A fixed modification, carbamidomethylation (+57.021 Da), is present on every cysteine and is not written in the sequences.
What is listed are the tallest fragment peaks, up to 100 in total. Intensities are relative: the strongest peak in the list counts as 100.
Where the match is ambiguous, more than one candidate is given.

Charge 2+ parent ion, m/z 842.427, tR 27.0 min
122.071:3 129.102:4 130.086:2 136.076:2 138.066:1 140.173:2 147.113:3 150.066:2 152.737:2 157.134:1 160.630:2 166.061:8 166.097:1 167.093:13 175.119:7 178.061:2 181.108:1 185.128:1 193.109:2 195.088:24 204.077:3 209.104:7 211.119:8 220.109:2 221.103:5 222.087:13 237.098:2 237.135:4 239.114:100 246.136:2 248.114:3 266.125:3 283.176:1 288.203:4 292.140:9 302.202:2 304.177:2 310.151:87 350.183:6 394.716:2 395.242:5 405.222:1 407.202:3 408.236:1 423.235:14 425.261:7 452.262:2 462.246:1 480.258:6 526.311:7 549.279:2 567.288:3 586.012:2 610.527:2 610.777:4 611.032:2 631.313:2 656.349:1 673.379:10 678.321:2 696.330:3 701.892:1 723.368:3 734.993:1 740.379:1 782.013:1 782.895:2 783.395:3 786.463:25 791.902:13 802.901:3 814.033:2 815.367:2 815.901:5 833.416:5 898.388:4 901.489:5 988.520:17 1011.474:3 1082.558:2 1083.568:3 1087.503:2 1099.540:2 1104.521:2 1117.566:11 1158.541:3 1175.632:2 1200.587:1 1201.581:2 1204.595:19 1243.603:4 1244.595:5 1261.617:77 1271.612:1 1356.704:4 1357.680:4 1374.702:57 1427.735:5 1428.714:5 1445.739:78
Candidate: THALGSESDIFTHLR
Chance of being right: 99%
Bond coverage: 14 of 14
Observed mass: 1682.839 Da
Ion assignments:
mz,ion
239.114,b2
310.151,b3
1445.739,y13
1261.617,y11
1374.702,y12
786.463,y6
1204.595,y10
988.520,y8
423.235,b4
791.902,y14++
1117.566,y9
673.379,y5
292.140,b3-H2O
211.119,a2
209.104,HA internal
425.261,y3
526.311,y4
175.119,y1
480.258,b5
1427.735,y13-H2O
1244.595,y11-NH3
901.489,y7
833.416,p-H2O++
221.103,b2-H2O
1428.714,y13-NH3
395.242,a4
1243.603,y11-H2O
1357.680,y12-NH3
898.388,b9
288.203,y2
783.395,y14-NH3++
723.368,y13++
1011.474,b10
567.288,b6
696.330,b7
1158.541,b11
549.279,b6-H2O
782.895,y14-H2O++
678.321,b7-H2O
452.262,a5
631.313,y11++
408.236,y3-NH3
181.108,HA-CO internal
157.134,AL-CO internal
405.222,b4-H2O
462.246,b5-H2O
656.349,y5-NH3
185.128,AL internal

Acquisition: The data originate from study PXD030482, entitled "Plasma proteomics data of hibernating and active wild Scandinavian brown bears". The analysed material came from Ursus arctos arctos. Sample details: material: blood plasma (EDTA); extract: 50K MWCO filter permeate. Digestion was done with trypsin. Mass spectrometer: Q Exactive HF. Fragmentation method: HCD.